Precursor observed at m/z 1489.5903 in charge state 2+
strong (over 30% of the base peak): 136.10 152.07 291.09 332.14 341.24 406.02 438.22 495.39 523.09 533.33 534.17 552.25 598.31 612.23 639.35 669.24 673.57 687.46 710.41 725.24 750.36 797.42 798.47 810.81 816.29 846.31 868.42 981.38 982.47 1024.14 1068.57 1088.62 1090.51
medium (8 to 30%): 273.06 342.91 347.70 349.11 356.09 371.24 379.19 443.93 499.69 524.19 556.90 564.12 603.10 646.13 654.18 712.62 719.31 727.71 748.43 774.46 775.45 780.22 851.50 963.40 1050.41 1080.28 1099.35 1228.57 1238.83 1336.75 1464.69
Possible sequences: unknown
Precursor neutral mass: 2977.166 Da

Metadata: Sample species: Mus musculus. Instrument = Orbitrap Fusion Lumos. Fragments were measured at unit resolution, so match them within 0.5 m/z.